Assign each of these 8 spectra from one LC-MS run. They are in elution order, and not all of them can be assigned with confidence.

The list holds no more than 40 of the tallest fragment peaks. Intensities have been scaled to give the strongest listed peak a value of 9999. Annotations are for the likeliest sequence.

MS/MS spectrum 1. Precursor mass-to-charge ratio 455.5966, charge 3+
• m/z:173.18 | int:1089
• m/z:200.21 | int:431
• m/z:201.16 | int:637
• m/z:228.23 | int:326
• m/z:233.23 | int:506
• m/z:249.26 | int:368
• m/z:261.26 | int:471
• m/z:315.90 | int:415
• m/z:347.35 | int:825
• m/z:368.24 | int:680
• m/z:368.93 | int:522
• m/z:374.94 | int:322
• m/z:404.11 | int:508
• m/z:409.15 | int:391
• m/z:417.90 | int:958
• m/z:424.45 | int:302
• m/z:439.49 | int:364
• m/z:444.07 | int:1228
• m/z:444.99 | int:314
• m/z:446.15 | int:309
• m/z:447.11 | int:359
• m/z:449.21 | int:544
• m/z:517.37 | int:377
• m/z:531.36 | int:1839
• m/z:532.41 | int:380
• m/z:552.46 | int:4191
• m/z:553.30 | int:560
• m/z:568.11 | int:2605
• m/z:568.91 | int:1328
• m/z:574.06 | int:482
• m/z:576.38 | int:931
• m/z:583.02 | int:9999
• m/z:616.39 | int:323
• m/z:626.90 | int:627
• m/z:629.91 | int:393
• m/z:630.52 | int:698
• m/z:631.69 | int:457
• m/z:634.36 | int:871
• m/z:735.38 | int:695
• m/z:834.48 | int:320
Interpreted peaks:
y10(2+): 583.02
y5: 531.36
a2: 173.18
b7(2+): 417.90
y3: 347.35
b6: 735.38
b6(2+): 368.24
b2: 201.16
y6(2+): 315.90
y5 iso1: 532.41
b7: 834.48
Rank 1: SLNKYEVAIVTK [90%]
Molecular formula: C62H105N15O19
Intensity explained: 46%
Cleavages seen: 4 of 11
Observed mass: 1363.768 Da

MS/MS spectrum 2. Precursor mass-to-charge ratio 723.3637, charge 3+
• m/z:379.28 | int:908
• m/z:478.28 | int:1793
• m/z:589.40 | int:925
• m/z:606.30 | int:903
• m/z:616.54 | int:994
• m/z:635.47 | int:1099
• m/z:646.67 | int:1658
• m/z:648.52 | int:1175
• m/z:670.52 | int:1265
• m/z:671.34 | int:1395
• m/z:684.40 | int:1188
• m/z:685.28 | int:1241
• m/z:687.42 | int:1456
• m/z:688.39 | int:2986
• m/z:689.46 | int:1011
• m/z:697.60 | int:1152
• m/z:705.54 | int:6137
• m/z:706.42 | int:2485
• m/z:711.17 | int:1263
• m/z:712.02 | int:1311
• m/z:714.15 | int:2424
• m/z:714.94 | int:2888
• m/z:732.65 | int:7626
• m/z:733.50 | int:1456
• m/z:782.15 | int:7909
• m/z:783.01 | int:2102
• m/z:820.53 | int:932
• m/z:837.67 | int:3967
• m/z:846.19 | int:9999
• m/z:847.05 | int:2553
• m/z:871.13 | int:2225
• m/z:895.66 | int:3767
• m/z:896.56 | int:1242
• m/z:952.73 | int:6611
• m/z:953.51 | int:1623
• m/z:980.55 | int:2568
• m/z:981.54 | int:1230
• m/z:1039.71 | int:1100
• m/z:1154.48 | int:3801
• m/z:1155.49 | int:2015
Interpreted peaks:
y16(2+): 846.19
y15(2+): 782.15
y14(2+): 732.65
y18(2+): 952.73
b6: 705.54
y17(2+): 895.66
b6-17: 688.39
y9: 980.55
b6 iso1: 706.42
b4: 478.28
y9 iso1: 981.54
y12(2+): 648.52
b6-17 iso1: 689.46
b5-17: 589.40
b3: 379.28
b5: 606.30
Rank 1: TYNVQVPAGEEPSQGHVTVR [90%]
Molecular formula: C93H146N28O32
Intensity explained: 58%
Cleavages seen: 7 of 19
Observed mass: 2167.069 Da

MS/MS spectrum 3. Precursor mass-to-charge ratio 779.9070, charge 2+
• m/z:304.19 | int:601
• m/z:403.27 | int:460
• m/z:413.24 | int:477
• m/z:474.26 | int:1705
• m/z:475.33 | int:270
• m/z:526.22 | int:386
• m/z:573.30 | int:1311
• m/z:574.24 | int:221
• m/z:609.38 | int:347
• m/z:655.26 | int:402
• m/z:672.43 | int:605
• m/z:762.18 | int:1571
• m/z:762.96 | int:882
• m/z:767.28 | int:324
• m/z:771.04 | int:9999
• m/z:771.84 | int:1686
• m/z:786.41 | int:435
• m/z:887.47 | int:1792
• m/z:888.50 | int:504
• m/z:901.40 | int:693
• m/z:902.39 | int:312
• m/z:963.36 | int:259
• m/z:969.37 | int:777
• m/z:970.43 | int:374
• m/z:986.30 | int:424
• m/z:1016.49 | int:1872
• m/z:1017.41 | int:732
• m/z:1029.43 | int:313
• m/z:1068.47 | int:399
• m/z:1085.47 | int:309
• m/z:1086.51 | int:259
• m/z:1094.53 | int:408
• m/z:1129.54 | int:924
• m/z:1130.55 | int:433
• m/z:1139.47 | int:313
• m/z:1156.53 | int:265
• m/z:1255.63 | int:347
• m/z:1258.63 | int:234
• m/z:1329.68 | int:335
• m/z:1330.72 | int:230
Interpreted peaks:
prec-18(2+): 771.04
y9: 1016.49
y8: 887.47
y4: 474.26
y5: 573.30
y10: 1129.54
b9-17: 969.37
y9 iso1: 1017.41
y6: 672.43
y2: 304.19
y8 iso1: 888.50
b4-17: 413.24
y3: 403.27
y7: 786.41
y10 iso1: 1130.55
b6-17: 655.26
b10-17: 1068.47
b5-17: 526.22
b9-17 iso1: 970.43
b12: 1255.63
y12: 1329.68
b11-17: 1139.47
b10: 1085.47
y4 iso1: 475.33
b11: 1156.53
b10 iso1: 1086.51
y11: 1258.63
y12 iso1: 1330.72
y5 iso1: 574.24
Rank 1: QTAELETNVVAVER [99%]
Molecular formula: C65H111N19O25
Intensity explained: 79%
Cleavages seen: 11 of 13
Observed mass: 1557.799 Da

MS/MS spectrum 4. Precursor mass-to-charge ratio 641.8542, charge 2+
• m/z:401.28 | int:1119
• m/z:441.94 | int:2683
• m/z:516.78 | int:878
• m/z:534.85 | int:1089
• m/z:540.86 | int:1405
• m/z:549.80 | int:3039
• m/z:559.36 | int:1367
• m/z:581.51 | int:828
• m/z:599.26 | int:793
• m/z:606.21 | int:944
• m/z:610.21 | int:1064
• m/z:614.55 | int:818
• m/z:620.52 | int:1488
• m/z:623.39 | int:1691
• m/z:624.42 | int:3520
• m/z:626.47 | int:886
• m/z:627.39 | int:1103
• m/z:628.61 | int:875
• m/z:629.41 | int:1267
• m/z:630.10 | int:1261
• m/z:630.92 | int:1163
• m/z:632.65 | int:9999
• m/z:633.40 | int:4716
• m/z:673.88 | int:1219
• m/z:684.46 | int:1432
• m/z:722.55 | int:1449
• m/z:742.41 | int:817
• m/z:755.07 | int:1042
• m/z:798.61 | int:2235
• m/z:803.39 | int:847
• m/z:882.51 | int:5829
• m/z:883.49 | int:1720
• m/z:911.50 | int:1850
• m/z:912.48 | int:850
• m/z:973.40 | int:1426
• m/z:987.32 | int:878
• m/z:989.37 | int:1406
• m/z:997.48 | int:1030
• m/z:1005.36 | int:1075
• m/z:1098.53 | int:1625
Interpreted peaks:
prec-18(2+): 632.65
y8: 882.51
y10(2+): 549.80
y8(2+): 441.94
y8 iso1: 883.49
y10: 1098.53
y6: 684.46
b4: 401.28
y9: 997.48
b6: 599.26
Rank 1: AITDPTPELVAR [90%]
Molecular formula: C56H95N15O19
Intensity explained: 41%
Cleavages seen: 4 of 11
Observed mass: 1281.694 Da

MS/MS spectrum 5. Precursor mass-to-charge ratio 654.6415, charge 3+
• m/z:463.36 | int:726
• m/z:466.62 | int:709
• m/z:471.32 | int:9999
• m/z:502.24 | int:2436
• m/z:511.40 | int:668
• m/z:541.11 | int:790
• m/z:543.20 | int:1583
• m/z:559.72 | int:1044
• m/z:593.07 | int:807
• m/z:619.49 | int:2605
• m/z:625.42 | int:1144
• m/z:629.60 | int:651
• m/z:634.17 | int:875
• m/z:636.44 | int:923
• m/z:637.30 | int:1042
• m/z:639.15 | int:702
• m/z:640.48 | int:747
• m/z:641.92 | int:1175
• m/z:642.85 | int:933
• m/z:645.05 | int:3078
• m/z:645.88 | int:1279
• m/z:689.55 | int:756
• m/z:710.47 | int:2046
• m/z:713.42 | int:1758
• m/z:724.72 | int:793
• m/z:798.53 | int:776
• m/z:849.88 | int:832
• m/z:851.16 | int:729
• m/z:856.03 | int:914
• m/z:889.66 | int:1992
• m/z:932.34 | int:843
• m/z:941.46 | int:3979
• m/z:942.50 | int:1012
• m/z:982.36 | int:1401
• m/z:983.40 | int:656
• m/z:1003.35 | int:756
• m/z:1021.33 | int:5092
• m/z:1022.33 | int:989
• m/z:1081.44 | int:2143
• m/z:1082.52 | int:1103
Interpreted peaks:
y9(2+): 471.32
b10: 1021.33
y9: 941.46
b13-18(2+): 645.05
b10-18(2+): 502.24
b14(2+): 710.47
y7: 713.42
y5: 543.20
b12(2+): 625.42
b11(2+): 559.72
y9 iso1: 942.50
b10 iso1: 1022.33
b9-18: 932.34
b17-18(2+): 849.88
b10-18: 1003.35
b9-18(2+): 466.62
b10(2+): 511.40
Rank 1: GPFTC[Carbamidomethyl]GDQSAPMGIPAEVK [60%] / none of these [40%]
Observed mass: 1960.903 Da

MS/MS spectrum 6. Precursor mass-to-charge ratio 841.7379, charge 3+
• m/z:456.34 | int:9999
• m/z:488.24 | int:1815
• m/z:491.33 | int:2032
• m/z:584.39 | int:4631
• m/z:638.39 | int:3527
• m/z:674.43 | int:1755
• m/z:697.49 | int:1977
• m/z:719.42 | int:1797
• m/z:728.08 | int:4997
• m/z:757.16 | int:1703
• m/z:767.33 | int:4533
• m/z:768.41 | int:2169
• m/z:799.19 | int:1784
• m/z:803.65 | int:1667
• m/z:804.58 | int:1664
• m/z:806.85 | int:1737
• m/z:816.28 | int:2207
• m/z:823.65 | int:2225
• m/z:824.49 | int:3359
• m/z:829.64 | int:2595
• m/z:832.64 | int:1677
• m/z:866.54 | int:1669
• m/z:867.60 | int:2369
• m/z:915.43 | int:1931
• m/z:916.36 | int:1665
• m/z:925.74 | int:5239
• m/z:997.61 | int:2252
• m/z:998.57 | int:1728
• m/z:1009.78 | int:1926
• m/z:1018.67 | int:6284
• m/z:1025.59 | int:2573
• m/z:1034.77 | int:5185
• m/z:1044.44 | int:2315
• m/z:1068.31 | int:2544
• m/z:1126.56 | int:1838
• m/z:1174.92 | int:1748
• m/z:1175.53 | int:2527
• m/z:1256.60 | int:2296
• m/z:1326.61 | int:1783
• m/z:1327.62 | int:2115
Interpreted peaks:
y4: 456.34
y18(2+): 1018.67
y16(2+): 925.74
b19(2+): 1034.77
y5: 584.39
b19-18(2+): 1025.59
y19(2+): 1068.31
b22(2+): 1175.53
y6: 697.49
b5: 488.24
b7: 674.43
Rank 1: SDSVVSVENGTFSWDSELQPALR [90%]
Molecular formula: C109H167N29O40
Intensity explained: 41%
Cleavages seen: 7 of 22
Observed mass: 2522.192 Da

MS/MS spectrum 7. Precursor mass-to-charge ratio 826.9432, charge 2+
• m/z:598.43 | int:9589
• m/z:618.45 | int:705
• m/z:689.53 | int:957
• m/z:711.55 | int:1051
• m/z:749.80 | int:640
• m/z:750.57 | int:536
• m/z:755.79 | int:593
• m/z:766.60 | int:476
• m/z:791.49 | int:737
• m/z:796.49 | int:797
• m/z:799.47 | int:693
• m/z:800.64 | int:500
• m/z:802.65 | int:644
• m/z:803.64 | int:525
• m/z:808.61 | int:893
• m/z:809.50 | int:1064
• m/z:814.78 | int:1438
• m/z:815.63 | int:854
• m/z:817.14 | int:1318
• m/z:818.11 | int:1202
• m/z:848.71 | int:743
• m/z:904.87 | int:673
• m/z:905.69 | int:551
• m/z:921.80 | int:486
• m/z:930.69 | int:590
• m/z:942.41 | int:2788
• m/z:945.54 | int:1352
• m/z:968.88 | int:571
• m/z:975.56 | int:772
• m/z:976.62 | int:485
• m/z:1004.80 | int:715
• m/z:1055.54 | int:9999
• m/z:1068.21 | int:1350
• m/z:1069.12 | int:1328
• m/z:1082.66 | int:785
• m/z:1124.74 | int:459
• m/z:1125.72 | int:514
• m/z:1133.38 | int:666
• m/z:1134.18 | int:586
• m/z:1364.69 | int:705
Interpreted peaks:
b10: 1055.54
y5: 598.43
b9: 942.41
y6: 711.55
b13: 1364.69
Rank 1: [Acetyl]-AGNVGMEQLIPIVNR [60%] / none of these [40%]
Observed mass: 1651.872 Da

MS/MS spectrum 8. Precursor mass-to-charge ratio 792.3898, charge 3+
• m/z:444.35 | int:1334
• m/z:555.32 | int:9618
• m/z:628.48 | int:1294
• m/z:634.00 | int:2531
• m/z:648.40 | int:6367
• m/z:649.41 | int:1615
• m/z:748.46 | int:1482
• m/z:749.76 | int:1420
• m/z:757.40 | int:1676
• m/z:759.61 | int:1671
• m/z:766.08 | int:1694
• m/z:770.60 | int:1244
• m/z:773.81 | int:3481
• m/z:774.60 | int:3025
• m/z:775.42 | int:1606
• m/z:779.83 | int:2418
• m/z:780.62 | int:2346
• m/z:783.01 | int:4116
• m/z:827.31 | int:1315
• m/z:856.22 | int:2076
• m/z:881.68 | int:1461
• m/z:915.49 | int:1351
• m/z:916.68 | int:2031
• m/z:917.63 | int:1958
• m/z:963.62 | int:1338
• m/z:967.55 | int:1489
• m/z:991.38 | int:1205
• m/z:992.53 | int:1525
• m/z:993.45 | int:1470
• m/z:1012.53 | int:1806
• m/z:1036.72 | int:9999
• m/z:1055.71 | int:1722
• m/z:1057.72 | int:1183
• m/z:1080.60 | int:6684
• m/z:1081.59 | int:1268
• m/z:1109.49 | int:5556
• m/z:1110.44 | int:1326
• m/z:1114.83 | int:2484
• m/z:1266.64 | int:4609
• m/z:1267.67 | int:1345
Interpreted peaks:
y9(2+): 555.32
b11: 1080.60
y10(2+): 648.40
y9: 1109.49
b12: 1266.64
b12(2+): 634.00
y8: 1012.53
b15-18(2+): 766.08
b10: 967.55
b12 iso1: 1267.67
y9 iso1: 1110.44
y6: 827.31
b11 iso1: 1081.59
Rank 1: IPSGVLDGDIIWPGQYDEC[Carbamidomethyl]IK [90%]
Molecular formula: C107H163N25O34S
Intensity explained: 44%
Cleavages seen: 5 of 20
Observed mass: 2374.148 Da

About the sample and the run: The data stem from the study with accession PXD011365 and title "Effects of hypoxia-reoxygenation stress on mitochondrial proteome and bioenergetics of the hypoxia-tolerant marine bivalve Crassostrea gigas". The sample was taken from Magallana gigas. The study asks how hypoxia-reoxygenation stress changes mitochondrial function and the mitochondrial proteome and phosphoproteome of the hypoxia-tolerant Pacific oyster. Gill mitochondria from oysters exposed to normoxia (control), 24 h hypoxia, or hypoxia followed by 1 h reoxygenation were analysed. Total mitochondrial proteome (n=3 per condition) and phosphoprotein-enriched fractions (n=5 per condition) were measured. Protein digestion was performed with trypsin. Fragmentation | CID. Fragments were measured at unit resolution, so match them within 0.5 m/z.